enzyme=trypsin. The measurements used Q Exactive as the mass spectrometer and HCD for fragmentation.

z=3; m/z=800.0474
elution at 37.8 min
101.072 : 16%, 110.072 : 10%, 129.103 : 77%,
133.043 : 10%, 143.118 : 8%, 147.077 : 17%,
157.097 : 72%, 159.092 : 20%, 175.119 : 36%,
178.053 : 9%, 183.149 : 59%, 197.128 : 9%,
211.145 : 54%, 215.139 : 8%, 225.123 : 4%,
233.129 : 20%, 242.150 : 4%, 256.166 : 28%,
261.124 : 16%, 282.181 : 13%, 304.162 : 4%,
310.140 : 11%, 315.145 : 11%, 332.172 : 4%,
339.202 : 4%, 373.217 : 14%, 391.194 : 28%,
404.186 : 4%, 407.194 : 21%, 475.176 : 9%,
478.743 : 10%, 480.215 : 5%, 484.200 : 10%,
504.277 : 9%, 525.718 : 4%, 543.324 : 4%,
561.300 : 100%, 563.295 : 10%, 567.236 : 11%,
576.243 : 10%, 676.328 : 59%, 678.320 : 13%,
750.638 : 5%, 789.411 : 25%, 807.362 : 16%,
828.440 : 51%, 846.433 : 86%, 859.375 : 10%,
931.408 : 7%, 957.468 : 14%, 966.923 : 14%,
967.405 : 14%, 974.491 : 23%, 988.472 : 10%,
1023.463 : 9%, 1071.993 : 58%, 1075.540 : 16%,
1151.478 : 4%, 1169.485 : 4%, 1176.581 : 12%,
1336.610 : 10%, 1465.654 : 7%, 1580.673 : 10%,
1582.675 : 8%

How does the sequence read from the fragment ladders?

For the precursor at m/z 800.0474 in charge state 3+, the neutral mass is 2397.120 Da.

From a start of water plus a proton (19.018), the y ions read from the C-terminal end:
y1 175.119: +156.101 = R
y2 304.162: +129.043 = E
y3 391.194: +87.032 = S
y4 504.277: +113.083 = L/I
y5 561.300: +57.023 = G
y6 676.328: +115.028 = D
y7 789.411: +113.083 = L/I
y8 846.433: +57.022 = G
y9 974.491: +128.058 = Q
y10 1075.540: +101.049 = T
y11 1176.581: +101.041 = T
y12 1336.610: +160.029 = C(+57.02)
y13 1465.654: +129.044 = E
Delta mass, final y ion to intact peptide (MH+): 932.47 = a gap, not read here

b series, read from the N-terminus, beginning at a proton (1.007):
b? 157.097: +156.090 = a gap, perhaps R, or G + V
b? 256.166: +99.069 = V

Across the two ladders, b 256.166 to the complement of y 1465.654: 677.31 = a gap, not read here

That gives (156.090 Da)V(677.31 Da)EC[Carbamidomethyl]TTQGLDGLSER; these steps do not settle the rest. Each L may be isoleucine.

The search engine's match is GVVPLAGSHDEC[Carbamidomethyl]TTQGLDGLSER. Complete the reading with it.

GV accounts for the 156.090 gap (calc. 156.090).
PLAGSHD accounts for the 677.31 gap (calc. 677.313).
Peptide mass: 2397.123 Da (calculated).

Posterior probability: 99%
Fragment ions:
101.072	Q immonium
110.072	H immonium
129.103	a_2
133.043	C(cam) immonium
157.097	b_2
175.119	y_1
183.149	int. PL-CO
197.128	int. VP
211.145	int. PL
242.150	int. LAG
256.166	b_3
282.181	int. PLA
304.162	y_2
339.202	int. PLAG
391.194	y_3
478.743	y_9-H2O++
504.277	y_4
561.300	y_5
563.295	int. PLAGSH
676.328	y_6
789.411	y_7
846.433	y_8
859.375	y_15++
931.408	y_17++
957.468	y_9-NH3
966.923	y_18++
974.491	y_9
1023.463	y_19++
1071.993	y_20++
1075.540	y_10
1176.581	y_11
1336.610	y_12
1465.654	y_13